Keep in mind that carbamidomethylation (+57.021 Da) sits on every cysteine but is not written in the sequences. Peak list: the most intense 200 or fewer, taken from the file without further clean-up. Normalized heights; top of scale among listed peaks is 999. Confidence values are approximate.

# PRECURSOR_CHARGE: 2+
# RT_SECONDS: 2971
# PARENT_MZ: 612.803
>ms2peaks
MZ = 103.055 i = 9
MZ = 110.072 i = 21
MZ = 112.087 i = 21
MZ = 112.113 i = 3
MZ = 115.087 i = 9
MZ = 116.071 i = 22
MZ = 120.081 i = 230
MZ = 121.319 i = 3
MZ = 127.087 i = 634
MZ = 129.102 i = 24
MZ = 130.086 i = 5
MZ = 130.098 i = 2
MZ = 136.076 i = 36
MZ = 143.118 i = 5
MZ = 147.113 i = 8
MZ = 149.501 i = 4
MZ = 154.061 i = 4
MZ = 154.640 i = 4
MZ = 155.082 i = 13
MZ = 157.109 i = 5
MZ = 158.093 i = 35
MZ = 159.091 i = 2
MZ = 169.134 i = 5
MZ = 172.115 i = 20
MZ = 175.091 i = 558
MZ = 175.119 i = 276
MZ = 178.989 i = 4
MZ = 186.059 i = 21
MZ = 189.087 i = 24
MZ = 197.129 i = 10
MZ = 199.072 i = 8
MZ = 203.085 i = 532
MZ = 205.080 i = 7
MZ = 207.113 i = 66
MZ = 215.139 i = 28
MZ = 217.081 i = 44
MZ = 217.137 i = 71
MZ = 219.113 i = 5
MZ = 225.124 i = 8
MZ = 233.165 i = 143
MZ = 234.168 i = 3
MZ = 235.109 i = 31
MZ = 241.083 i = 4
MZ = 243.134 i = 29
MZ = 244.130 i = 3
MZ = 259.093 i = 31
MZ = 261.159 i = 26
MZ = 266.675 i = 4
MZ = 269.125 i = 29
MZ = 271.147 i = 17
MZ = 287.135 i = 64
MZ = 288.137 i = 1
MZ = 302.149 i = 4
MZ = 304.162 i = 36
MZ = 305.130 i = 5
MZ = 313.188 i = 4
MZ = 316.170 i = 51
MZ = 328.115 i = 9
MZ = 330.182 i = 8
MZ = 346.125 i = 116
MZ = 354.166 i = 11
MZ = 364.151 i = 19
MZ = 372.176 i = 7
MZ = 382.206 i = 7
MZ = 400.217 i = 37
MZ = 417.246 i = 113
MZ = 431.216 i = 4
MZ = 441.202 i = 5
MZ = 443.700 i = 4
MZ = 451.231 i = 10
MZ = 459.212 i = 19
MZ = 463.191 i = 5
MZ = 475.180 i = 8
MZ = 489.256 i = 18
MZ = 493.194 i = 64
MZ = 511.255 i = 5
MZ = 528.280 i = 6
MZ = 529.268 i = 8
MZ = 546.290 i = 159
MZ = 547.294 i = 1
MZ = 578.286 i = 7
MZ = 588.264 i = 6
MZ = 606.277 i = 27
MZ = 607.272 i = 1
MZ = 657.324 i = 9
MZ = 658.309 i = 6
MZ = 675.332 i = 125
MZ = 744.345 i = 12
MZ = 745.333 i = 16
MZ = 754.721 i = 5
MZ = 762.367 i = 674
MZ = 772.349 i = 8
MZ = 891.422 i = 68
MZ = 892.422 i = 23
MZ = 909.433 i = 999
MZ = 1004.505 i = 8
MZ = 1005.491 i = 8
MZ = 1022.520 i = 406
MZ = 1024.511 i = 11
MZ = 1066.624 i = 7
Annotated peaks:
y(1): 175.119
y(2): 304.162
y(3): 417.246
y(4): 546.290
y(5): 675.332
y(6): 762.367
y(7): 909.433
y(8): 1022.520
b(2): 203.085
b(3): 316.170
y(1)-H2O: 157.109
y(1)-NH3: 158.093
y(2)-NH3: 287.135
y(3)-NH3: 400.217
y(4)-H2O: 528.280
y(4)-NH3: 529.268
y(5)-H2O: 657.324
y(5)-NH3: 658.309
y(6)-NH3: 745.333
y(7)-H2O: 891.422
y(8)-H2O: 1004.505
y(8)-NH3: 1005.491
a(2): 175.091
internal-SE-CO: 189.087
internal-SE-H2O: 199.072
internal-FS-CO: 207.113
internal-EI-CO: 215.139
internal-SE: 217.081
internal-EI-H2O: 225.124
internal-IF-CO: 233.165
internal-FS: 235.109
internal-EE-H2O: 241.083
internal-EI: 243.134
internal-EE: 259.093
internal-IF: 261.159
internal-SEE-H2O: 328.115
internal-SEE: 346.125
internal-EEI-H2O: 354.166
internal-FSE: 364.151
internal-EEI: 372.176
internal-SEEI: 459.212
internal-FSEE: 493.194
R-NH3 immonium: 112.087
F immonium: 120.081
internal-IF-CO iso1: 234.168
y(2)-NH3 iso1: 288.137
y(4) iso1: 547.294
y(7)-H2O iso1: 892.422
Rank 1: AMIFSEEIER, 0.99
Modified residues: none; Chemical formula: C53H85N13O18S; Calculated mass: 1223.5856 Da; Backbone bonds with an ion: 8 of 9; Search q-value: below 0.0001; Measured neutral mass: 1223.591 Da; Order not shown by the fragments: A1-M2

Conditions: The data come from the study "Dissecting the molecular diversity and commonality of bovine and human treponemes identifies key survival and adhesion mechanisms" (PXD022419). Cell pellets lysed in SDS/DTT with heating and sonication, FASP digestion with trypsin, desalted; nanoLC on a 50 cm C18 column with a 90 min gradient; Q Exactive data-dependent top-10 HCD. Sample conditions: material: cell pellet. enzyme=trypsin. Measurements were performed with Q Exactive as the instrument.